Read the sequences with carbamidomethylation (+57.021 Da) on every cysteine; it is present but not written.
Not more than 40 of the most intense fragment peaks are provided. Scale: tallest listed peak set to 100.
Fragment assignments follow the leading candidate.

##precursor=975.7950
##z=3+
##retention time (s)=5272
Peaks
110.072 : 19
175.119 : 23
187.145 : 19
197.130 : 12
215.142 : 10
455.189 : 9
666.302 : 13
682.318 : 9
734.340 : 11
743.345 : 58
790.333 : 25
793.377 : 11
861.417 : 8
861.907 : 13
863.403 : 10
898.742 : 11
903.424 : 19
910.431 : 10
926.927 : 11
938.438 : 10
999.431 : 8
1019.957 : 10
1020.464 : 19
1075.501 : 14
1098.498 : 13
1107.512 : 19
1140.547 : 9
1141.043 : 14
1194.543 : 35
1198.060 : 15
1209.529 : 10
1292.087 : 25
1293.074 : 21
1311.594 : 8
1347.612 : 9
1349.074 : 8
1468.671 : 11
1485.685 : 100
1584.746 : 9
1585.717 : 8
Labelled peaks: 175.119 (y1 +R), 790.333 (y7), 903.424 (y8 +I), 1107.512 (y10 +GF), 1194.543 (y11 +S), 666.302 (y12^2+ +H), 1485.685 (y14 +PG), 743.345 (y14^2+), 1584.746 (y15 +V), 861.417 (y16^2+ +H), 926.927 (y17^2+ +M), 1019.957 (y18^2+ +W), 1140.547 (y20^2+ +IQ), 1198.060 (y21^2+ +D), 1292.087 (y23^2+ +GM), 215.142 (b2 +LT), 938.438 (b17^2+), 1468.671 (y14-NH3), 734.340 (y14-H2O^2+), 1347.612 (y24-NH3^2+), 197.130 (b2-H2O), 187.145 (a2), 455.189 (int WMH), 110.072 (immonium H), 1020.464 (y18^2+ M+1), 1141.043 (y20^2+ M+1)
Candidate: LTQGMDIQWMHVPGHSGFIGNEEADR
Conf.: high
Close rivals: nothing close
Calculated mass: 2924.3334 Da | Share of listed intensity explained: 77% | Bonds covered: 16 of 25 | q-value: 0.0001 | From protein: Ribonuclease H1 (RNASEH1, O60930) | Location: 250-275 | Neutral mass: 2924.363 Da | Residues the ladder does not order: L1-T2, G4-M5, I7-Q8, P13-G14, G20-D25

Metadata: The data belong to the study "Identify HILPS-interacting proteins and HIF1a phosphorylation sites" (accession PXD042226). The sample under study is from Homo sapiens. Recorded for this sample: material: RNA pull-down eluate; treatment: bait: biotinylated sense HILPS RNA. Cleavage enzyme: trypsin. Acquisition details: instrument Q Exactive, fragmentation HCD.